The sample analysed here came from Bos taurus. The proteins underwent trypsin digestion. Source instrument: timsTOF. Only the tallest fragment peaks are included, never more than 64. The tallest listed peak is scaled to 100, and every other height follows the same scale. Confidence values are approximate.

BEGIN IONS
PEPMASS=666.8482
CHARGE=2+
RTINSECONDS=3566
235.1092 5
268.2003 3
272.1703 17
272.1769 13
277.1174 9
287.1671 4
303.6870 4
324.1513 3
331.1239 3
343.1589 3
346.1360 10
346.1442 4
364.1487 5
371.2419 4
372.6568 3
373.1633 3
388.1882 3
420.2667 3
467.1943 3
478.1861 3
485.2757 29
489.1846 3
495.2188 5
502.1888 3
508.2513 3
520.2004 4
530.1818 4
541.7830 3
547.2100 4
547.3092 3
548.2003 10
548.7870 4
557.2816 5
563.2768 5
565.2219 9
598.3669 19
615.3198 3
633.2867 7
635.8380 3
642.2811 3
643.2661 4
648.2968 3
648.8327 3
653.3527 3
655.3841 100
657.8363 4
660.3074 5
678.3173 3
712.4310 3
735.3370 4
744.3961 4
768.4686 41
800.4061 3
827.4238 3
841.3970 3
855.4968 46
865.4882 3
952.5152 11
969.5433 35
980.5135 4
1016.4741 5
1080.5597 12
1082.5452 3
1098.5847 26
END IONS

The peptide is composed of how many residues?
Length: 12 residues.

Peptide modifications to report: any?
No.

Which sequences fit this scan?
SFENSLGINVPR (99%)

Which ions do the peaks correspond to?
272.1703 is y2, 371.2419 is y3, 485.2757 is y4, 598.3669 is y5, 655.3841 is y6, 768.4686 is y7, 855.4968 is y8, 969.5433 is y9, 1098.5847 is y10, 235.1092 is b2, 364.1487 is b3, 478.1861 is b4, 565.2219 is b5, 678.3173 is b6, 735.3370 is b7, 952.5152 is y9-NH3, 1080.5597 is y10-H2O, 346.1360 is b3-H2O, 547.2100 is b5-H2O, 548.2003 is b5-NH3, 660.3074 is b6-H2O, 657.8363 is precursor-H2O^2, 277.1174 is internal-FE, 331.1239 is internal-ENS

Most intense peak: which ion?
It is y6 at m/z 655.3841: the last 6 residues (GINVPR), charge 1+.